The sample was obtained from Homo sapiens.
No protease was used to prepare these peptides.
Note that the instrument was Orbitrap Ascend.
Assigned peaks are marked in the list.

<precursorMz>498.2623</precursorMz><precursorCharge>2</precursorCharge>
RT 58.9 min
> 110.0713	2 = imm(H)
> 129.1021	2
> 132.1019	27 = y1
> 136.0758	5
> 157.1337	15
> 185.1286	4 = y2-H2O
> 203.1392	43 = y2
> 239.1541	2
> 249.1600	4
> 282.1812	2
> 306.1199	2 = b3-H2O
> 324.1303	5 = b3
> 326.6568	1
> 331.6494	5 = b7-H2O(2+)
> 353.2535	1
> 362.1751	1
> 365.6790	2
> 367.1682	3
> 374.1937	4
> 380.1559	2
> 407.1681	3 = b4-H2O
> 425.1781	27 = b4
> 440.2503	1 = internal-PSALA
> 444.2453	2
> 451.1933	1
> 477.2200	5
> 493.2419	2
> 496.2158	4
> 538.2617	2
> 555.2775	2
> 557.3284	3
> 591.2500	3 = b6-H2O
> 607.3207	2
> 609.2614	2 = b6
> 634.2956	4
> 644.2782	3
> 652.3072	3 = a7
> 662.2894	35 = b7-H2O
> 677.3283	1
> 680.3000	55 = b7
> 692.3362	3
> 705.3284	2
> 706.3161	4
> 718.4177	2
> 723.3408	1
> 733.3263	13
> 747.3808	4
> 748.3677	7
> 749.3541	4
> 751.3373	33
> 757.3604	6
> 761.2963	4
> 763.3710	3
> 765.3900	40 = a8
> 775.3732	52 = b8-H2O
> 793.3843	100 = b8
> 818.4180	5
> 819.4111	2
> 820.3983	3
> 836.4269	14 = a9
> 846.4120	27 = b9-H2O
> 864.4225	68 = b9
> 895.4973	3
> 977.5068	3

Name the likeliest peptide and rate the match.
#1 GEHTPSALAI, probability 0.99

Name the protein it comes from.
Fructose-bisphosphate aldolase A (ALDOA, P04075), residues 155 to 164.

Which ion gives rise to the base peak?
The peak at m/z 793.3843 is b8: the first 8 residues (GEHTPSAL), charge 1+.